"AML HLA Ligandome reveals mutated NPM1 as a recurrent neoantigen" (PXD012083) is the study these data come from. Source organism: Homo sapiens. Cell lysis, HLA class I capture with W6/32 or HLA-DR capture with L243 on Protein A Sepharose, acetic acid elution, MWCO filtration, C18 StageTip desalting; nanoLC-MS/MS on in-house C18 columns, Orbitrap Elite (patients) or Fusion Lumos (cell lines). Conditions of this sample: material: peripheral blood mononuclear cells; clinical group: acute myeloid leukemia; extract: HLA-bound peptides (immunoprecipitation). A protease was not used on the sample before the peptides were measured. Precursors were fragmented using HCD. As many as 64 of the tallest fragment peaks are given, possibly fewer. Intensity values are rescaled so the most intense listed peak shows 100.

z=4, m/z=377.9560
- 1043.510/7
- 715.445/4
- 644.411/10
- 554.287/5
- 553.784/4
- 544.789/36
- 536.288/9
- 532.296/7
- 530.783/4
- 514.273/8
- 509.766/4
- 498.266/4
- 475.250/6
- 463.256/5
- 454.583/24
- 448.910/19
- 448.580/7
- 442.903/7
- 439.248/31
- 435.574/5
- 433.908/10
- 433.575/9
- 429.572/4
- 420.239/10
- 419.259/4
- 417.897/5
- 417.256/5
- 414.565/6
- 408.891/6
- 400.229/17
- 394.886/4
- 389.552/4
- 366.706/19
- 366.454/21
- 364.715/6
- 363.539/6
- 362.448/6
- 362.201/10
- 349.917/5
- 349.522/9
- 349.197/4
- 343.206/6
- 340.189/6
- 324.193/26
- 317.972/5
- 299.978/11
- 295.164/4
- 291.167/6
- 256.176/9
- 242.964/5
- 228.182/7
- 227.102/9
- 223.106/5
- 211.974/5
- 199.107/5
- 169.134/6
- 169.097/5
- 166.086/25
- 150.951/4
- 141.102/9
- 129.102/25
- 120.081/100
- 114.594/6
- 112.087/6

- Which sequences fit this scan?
  RVSGNTSRRGKSGF
P(correct): 0.99
Competing matches: none

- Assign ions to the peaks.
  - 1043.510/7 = ?
- 715.445/4 = ?
- 644.411/10 = ?
- 554.287/5 = ?
- 553.784/4 = ?
- 544.789/36 = ?
- 536.288/9 = b10++
- 532.296/7 = ?
- 530.783/4 = ?
- 514.273/8 = b5
- 509.766/4 = ?
- 498.266/4 = y9++
- 475.250/6 = ?
- 463.256/5 = ?
- 454.583/24 = ?
- 448.910/19 = ?
- 448.580/7 = b13+++
- 442.903/7 = ?
- 439.248/31 = ?
- 435.574/5 = ?
- 433.908/10 = ?
- 433.575/9 = ?
- 429.572/4 = b12+++
- 420.239/10 = ?
- 419.259/4 = ?
- 417.897/5 = ?
- 417.256/5 = ?
- 414.565/6 = ?
- 408.891/6 = ?
- 400.229/17 = b4
- 394.886/4 = ?
- 389.552/4 = ?
- 366.706/19 = ?
- 366.454/21 = ?
- 364.715/6 = ?
- 363.539/6 = ?
- 362.448/6 = ?
- 362.201/10 = ?
- 349.917/5 = ?
- 349.522/9 = ?
- 349.197/4 = ?
- 343.206/6 = b3
- 340.189/6 = ?
- 324.193/26 = ?
- 317.972/5 = ?
- 299.978/11 = ?
- 295.164/4 = ?
- 291.167/6 = ?
- 256.176/9 = b2
- 242.964/5 = ?
- 228.182/7 = a2
- 227.102/9 = ?
- 223.106/5 = y2
- 211.974/5 = ?
- 199.107/5 = ?
- 169.134/6 = ?
- 169.097/5 = ?
- 166.086/25 = y1
- 150.951/4 = ?
- 141.102/9 = ?
- 129.102/25 = ?
- 120.081/100 = b2-NH3++
- 114.594/6 = ?
- 112.087/6 = immonium R-NH3